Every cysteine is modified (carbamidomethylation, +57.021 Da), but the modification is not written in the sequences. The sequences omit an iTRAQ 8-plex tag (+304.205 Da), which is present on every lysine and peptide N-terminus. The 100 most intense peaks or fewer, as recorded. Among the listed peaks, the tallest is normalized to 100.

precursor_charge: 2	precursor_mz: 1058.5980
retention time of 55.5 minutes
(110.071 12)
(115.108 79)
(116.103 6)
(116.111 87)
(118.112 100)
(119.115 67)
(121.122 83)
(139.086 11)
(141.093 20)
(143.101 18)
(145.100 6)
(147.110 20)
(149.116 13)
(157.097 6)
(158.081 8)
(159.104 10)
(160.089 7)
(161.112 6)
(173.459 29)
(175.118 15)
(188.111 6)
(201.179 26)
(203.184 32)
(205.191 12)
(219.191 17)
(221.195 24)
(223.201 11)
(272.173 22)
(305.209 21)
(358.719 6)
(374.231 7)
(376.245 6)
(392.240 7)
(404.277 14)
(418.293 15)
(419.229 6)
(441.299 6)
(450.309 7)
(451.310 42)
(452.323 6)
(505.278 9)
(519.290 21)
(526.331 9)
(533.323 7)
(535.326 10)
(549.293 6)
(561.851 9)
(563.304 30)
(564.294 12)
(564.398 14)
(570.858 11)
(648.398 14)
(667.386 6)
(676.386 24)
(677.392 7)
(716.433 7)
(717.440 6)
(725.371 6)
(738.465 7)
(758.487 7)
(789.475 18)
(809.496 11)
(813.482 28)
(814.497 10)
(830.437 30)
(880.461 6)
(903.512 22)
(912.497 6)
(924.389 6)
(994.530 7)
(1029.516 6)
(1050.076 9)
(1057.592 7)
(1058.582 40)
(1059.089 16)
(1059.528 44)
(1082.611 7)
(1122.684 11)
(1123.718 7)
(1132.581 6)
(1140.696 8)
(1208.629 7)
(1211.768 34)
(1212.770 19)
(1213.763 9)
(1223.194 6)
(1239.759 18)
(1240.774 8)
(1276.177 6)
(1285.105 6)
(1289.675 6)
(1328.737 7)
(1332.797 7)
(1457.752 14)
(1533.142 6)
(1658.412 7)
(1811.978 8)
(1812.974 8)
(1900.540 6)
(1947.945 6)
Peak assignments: 451.310 y1 | 564.398 y2 | 738.465 y4 | 809.496 y5 | 1082.611 y8 | 392.240 b1 | 563.304 b3 | 676.386 b4 | 789.475 b5 | 903.512 b6 | 1208.629 b9 | 1289.675 b10-H2O | 1050.076 p-NH3++ | 1058.582 p++ | 305.209 cleaved tag | 115.108 reporter | 116.103 reporter | 116.111 reporter | 118.112 reporter | 119.115 reporter | 121.122 reporter | 677.392 b4 13C | 1059.089 p++ 13C
Sequence: SGNIINMSSVASSIK
Confidence in the match: 99%
Other possibilities: -
Mods: only the fixed ones | Formula: C76[13C]14H158N24[15N]2O29S | Mass error: -0.2 ppm | Cleavages seen: 11 of 14 | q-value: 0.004 | Protein match: Dehydrogenase/reductase SDR family member 6 (BDH2, A0A8D1NLI5) | Residues: 125-139 | Order taken from the database: G2-N3

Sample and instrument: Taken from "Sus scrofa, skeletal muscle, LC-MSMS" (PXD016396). The sample is from Sus scrofa domesticus. Conditions of this sample: run type: fraction series; strain: Duroc x Landrace x Large White crossbred; material: longissimus dorsi skeletal muscle; multiplexed diets: control (1.31% lysine), lysine deficiency (0.83% lysine), lysine rescue, pooled reference; fraction: 8. Digestion of the proteins employed trypsin. For these measurements the instrument was Orbitrap Fusion and fragmentation was done by HCD.